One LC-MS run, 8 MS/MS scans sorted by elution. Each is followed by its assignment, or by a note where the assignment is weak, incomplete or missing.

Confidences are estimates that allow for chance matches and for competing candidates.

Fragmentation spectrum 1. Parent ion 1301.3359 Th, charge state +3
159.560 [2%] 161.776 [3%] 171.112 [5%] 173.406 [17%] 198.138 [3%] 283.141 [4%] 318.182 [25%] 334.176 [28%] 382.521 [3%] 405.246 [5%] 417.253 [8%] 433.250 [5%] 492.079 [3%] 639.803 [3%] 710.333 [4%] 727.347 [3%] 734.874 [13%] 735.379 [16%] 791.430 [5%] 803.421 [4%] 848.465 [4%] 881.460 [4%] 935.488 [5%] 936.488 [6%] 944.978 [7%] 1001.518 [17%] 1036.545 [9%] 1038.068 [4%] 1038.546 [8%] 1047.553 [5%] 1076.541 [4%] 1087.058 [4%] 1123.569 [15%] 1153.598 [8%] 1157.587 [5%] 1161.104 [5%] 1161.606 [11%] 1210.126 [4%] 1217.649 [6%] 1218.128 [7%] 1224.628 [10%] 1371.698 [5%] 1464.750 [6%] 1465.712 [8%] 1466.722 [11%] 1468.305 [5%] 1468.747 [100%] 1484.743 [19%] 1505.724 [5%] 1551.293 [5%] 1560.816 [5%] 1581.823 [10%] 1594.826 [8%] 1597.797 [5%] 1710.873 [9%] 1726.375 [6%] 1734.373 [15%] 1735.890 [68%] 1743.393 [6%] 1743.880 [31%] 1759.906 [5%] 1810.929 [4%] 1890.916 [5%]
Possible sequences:
- AVFVP(+15.99)NASYSGPVKPSLSQFVELPFTSTSAEFNVLR [long shot, 10%]
- AVFVPNASYSGP(+15.99)VKPSLSQFVELPFTSTSAEFNVLR [long shot, 10%]
- AVFVPNASYSGPVKP(+15.99)SLSQFVELPFTSTSAEFNVLR [long shot, 10%]
- another sequence or form [likely, 70%]
The fragments leave the site open.
Interpreted peaks under the best match: 848.465 -> y7; 935.488 -> y8; 1036.545 -> y9; 1123.569 -> y10; 1224.628 -> y11; 1371.698 -> y12; 1468.747 -> y13; 734.874 -> y13²⁺; 1581.823 -> y14; 791.430 -> y14²⁺; 1710.873 -> y15; 1743.393 -> y32²⁺; 171.112 -> b2; 318.182 -> b3; 417.253 -> b4; 1161.104 -> b22²⁺; 1217.649 -> b23²⁺; 1734.373 -> y32-H2O²⁺; 1038.546 -> b20-NH3²⁺; 735.379 -> y13²⁺ 13C; 936.488 -> y8 13C; 1161.606 -> b22²⁺ 13C

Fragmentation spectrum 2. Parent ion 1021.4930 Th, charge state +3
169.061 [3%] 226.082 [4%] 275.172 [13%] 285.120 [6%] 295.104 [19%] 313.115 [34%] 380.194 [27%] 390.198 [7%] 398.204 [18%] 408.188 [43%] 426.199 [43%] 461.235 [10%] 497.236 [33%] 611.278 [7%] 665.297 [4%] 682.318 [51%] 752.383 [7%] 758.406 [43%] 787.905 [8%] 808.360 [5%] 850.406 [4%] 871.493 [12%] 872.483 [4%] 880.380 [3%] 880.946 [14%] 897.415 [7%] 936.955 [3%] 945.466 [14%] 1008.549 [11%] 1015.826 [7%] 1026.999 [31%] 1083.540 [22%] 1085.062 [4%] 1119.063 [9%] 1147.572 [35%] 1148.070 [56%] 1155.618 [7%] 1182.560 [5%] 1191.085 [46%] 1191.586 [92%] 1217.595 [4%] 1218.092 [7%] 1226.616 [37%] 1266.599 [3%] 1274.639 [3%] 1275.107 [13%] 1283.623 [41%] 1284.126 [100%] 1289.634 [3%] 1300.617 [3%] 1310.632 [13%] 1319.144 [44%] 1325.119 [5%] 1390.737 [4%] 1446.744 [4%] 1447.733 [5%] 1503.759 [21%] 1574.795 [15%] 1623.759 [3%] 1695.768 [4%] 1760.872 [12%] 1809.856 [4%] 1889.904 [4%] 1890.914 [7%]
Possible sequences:
- AN(-17.03)GSIANASGALYEWAGGYAFHLPTVADAGK [likely, 70%]
- another sequence or form [long shot, 30%]
Interpreted peaks: 275.172 -> y3; 390.198 -> y4; 461.235 -> y5; 758.406 -> y8; 871.493 -> y9; 1008.549 -> y10; 1155.618 -> y11; 1446.744 -> y14; 1503.759 -> y15; 752.383 -> y15²⁺; 1574.795 -> y16; 787.905 -> y16²⁺; 1760.872 -> y17; 880.946 -> y17²⁺; 1889.904 -> y18; 945.466 -> y18²⁺; 1026.999 -> y19²⁺; 1083.540 -> y20²⁺; 1119.063 -> y21²⁺; 1147.572 -> y22²⁺; 1191.085 -> y23²⁺; 1226.616 -> y24²⁺; 1283.623 -> y25²⁺; 1319.144 -> y26²⁺; 169.061 -> b2; 226.082 -> b3; 313.115 -> b4; 426.199 -> b5; 497.236 -> b6; 611.278 -> b7; 682.318 -> b8; 897.415 -> b11; 936.955 -> y18-NH3²⁺; 1182.560 -> y23-NH3²⁺; 1217.595 -> y24-H2O²⁺; 1218.092 -> y24-NH3²⁺; 1275.107 -> y25-NH3²⁺; 1310.632 -> y26-NH3²⁺; 295.104 -> b4-H2O; 408.188 -> b5-H2O; 665.297 -> b8-NH3; 808.360 -> b10-H2O; 880.380 -> b11-NH3; 285.120 -> a4; 398.204 -> a5; 1015.826 -> precursor-NH3³⁺; 1148.070 -> y22²⁺ 13C; 1191.586 -> y23²⁺ 13C; 1284.126 -> y25²⁺ 13C; 1890.914 -> y18 13C

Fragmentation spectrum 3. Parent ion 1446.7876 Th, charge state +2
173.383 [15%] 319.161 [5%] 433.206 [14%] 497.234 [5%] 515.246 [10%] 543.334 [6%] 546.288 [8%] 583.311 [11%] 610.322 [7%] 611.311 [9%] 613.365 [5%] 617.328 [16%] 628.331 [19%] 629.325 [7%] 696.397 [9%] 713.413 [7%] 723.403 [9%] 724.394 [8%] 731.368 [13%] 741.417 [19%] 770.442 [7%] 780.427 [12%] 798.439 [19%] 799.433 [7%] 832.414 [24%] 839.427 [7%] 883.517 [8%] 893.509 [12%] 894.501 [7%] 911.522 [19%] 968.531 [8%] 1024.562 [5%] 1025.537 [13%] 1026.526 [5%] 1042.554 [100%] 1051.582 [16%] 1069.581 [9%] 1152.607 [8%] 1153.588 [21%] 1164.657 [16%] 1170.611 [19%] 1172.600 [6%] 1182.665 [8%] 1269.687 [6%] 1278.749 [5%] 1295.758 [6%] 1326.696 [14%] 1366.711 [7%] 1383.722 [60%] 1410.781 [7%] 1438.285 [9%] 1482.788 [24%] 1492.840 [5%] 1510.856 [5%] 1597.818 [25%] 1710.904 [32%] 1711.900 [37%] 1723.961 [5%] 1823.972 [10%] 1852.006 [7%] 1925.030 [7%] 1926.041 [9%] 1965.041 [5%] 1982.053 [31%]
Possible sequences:
- LGQ(+0.98)SQLLGLGTILDVGGVQPLTNALNDGK [toss-up, 55%]
- LGQSQ(+0.98)LLGLGTILDVGGVQPLTNALNDGK [toss-up, 40%]
The fragments leave the site open.
Species: Ferrimicrobium acidiphilum
Interpreted peaks under the best match: 319.161 -> y3; 433.206 -> y4; 546.288 -> y5; 617.328 -> y6; 731.368 -> y7; 832.414 -> y8; 1042.554 -> y10; 1170.611 -> y11; 1269.687 -> y12; 1326.696 -> y13; 1383.722 -> y14; 1482.788 -> y15; 1597.818 -> y16; 1710.904 -> y17; 1823.972 -> y18; 1925.030 -> y19; 1982.053 -> y20; 515.246 -> b5; 628.331 -> b6; 741.417 -> b7; 798.439 -> b8; 911.522 -> b9; 968.531 -> b10; 1069.581 -> b11; 1182.665 -> b12; 1295.758 -> b13; 1410.781 -> b14; 1152.607 -> y11-H2O; 1153.588 -> y11-NH3; 1965.041 -> y20-NH3; 497.234 -> b5-H2O; 610.322 -> b6-H2O; 723.403 -> b7-H2O; 724.394 -> b7-NH3; 780.427 -> b8-H2O; 893.509 -> b9-H2O; 894.501 -> b9-NH3; 1051.582 -> b11-H2O; 1164.657 -> b12-H2O; 1492.840 -> b15-NH3; 770.442 -> a8; 1438.285 -> precursor-NH3²⁺; 1711.900 -> y17 13C; 1926.041 -> y19 13C

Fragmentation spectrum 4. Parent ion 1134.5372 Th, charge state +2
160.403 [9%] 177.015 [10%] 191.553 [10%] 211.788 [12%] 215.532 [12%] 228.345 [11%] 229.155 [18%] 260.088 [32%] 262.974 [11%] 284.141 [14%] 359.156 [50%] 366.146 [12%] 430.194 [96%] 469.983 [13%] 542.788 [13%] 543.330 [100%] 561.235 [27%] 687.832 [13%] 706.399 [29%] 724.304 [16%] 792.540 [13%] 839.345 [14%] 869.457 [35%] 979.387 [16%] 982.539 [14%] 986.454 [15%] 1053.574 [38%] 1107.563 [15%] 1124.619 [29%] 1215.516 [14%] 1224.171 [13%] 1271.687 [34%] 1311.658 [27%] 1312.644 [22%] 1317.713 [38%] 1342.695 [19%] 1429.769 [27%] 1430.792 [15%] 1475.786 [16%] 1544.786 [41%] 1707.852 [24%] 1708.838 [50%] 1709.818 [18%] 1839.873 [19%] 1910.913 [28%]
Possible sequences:
- (+57.02)-SDVAMYDSAFAALYYPWIK [likely, 70%]
- another sequence or form [long shot, 30%]
Interpreted peaks: 543.330 -> y4; 706.399 -> y5; 869.457 -> y6; 982.539 -> y7; 1053.574 -> y8; 1124.619 -> y9; 1271.687 -> y10; 1429.769 -> y12; 1544.786 -> y13; 1707.852 -> y14; 260.088 -> b2; 359.156 -> b3; 430.194 -> b4; 561.235 -> b5; 724.304 -> b6; 1215.516 -> b11; 979.387 -> b9-H2O; 284.141 -> int. PW; 366.146 -> int. AMY

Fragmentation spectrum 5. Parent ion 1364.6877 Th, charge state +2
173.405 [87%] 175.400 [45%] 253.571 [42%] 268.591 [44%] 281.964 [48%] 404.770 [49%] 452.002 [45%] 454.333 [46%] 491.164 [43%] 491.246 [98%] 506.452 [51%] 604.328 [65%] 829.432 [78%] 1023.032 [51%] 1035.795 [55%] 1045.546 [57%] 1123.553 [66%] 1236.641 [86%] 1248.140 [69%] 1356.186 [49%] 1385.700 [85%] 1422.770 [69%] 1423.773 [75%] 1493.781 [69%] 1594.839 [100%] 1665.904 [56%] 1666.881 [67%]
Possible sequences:
- LIAYNDQSSAATASVLYN(+0.98)QLITQN(+0.98)K [long shot, 25%]
- LIAYNDQSSAATASVLYN(+0.98)QLITQ(+0.98)NK [long shot, 20%]
- LIAYNDQSSAATASVLYNQ(+0.98)LITQN(+0.98)K [long shot, 20%]
- LIAYNDQSSAATASVLYNQ(+0.98)LITQ(+0.98)NK [long shot, 20%]
The fragments leave the site open.
Species: Ferrimicrobium acidiphilum
Interpreted peaks under the best match: 491.246 -> y4; 604.328 -> y5; 1123.553 -> y9; 1236.641 -> y10; 1422.770 -> y12; 1493.781 -> y13; 1594.839 -> y14; 1356.186 -> precursor-NH3²⁺; 1423.773 -> y12 13C

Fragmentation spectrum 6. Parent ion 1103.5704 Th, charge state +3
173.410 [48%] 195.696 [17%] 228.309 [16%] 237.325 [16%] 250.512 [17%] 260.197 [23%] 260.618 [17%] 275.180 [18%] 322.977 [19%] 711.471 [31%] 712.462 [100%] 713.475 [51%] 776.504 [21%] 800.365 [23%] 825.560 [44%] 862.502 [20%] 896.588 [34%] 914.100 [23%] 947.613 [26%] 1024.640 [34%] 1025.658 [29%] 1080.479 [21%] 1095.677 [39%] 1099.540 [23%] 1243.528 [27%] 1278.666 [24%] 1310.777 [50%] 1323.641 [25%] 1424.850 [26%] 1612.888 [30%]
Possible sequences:
- AM(+15.99)TTFSSQQVLMQ(+0.98)AGVGMLSQAQALPQ(+0.98)LILK [long shot, 10%]
- AM(+15.99)TTFSSQQ(+0.98)VLMQAGVGMLSQAQALPQ(+0.98)LILK [long shot, 10%]
- AM(+15.99)TTFSSQ(+0.98)QVLMQAGVGMLSQAQALPQ(+0.98)LILK [long shot, 10%]
- another sequence or form [likely, 70%]
The fragments leave the site open.
Interpreted peaks under the best match: 260.197 -> y2; 712.462 -> y6; 896.588 -> y8; 1024.640 -> y9; 1095.677 -> y10; 1310.777 -> y12; 1080.479 -> b10-NH3

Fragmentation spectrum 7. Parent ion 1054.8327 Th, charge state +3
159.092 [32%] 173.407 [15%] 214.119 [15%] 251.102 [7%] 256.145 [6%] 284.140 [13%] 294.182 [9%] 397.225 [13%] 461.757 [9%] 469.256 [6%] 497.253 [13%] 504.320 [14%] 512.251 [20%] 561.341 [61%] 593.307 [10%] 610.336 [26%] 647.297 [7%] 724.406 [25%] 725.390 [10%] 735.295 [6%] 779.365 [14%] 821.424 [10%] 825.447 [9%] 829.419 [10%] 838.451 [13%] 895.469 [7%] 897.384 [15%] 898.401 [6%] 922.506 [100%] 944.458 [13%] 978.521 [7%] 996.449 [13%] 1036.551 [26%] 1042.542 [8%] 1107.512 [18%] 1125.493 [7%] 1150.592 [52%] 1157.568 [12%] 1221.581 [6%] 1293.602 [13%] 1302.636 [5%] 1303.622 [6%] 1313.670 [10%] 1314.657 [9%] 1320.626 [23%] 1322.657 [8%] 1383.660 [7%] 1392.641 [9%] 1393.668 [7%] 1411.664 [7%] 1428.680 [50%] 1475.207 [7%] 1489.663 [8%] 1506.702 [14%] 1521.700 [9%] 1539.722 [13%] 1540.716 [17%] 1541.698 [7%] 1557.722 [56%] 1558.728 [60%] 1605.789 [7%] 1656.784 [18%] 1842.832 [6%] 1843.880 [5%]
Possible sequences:
- VNPWIDLGFDYWVEN(+0.98)YNNPTYGPLFK [very likely, 95%]
Modifications: deamidation on N15; Bonds covered: 20 of 25; Species: Ferrimicrobium acidiphilum
Interpreted peaks: 294.182 -> y2; 504.320 -> y4; 561.341 -> y5; 724.406 -> y6; 825.447 -> y7; 922.506 -> y8; 461.757 -> y8²⁺; 1036.551 -> y9; 1150.592 -> y10; 1313.670 -> y11; 1428.680 -> y12; 1557.722 -> y13; 779.365 -> y13²⁺; 1656.784 -> y14; 1475.207 -> y24²⁺; 214.119 -> b2; 497.253 -> b4; 610.336 -> b5; 838.451 -> b7; 895.469 -> b8; 1042.542 -> b9; 1157.568 -> b10; 1320.626 -> b11; 1506.702 -> b12; 1605.789 -> b13; 1411.664 -> y12-NH3; 1539.722 -> y13-H2O; 1540.716 -> y13-NH3; 593.307 -> b5-NH3; 821.424 -> b7-NH3; 1302.636 -> b11-H2O; 1489.663 -> b12-NH3; 469.256 -> a4; 256.145 -> int. PW-CO; 284.140 -> int. PW; 397.225 -> int. PWI; 512.251 -> int. PWID; 159.092 -> imm. W; 1558.728 -> y13 13C

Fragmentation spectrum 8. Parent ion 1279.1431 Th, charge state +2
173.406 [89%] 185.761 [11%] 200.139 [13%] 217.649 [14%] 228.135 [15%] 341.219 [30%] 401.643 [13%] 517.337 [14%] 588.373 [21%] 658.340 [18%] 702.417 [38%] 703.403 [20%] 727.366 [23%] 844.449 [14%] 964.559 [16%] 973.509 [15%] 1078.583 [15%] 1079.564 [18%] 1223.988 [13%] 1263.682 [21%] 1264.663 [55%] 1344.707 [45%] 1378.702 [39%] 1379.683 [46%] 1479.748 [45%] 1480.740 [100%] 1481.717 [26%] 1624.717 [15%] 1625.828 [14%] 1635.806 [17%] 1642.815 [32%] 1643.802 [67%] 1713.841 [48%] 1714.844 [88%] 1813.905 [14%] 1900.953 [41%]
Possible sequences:
- NLLTSESVAYTN(+0.98)GQNYVNATGLVK [toss-up, 50%]
- NLLTSESVAYTNGQN(+0.98)YVNATGLVK [long shot, 25%]
- NLLTSESVAYTNGQ(+0.98)NYVNATGLVK [long shot, 25%]
The fragments leave the site open.
Species: Ferrimicrobium acidiphilum
Interpreted peaks under the best match: 517.337 -> y5; 588.373 -> y6; 702.417 -> y7; 964.559 -> y9; 1078.583 -> y10; 1263.682 -> y12; 1378.702 -> y13; 1479.748 -> y14; 1642.815 -> y15; 1713.841 -> y16; 228.135 -> b2; 341.219 -> b3; 658.340 -> b6; 844.449 -> b8; 727.366 -> b7-H2O; 200.139 -> a2; 1714.844 -> y16 13C

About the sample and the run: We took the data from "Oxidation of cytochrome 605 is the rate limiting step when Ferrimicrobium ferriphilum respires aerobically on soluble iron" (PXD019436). Origin (species): Ferrimicrobium acidiphilum DSM 19497. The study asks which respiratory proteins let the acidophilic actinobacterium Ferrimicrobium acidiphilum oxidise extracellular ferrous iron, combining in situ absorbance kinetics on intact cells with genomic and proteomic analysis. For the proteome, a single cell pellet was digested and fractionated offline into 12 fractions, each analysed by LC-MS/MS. Sample details: strain: DSM 19497; material: cells. Proteolysis: trypsin. Fragmentation by HCD; spectra measured on Orbitrap Fusion.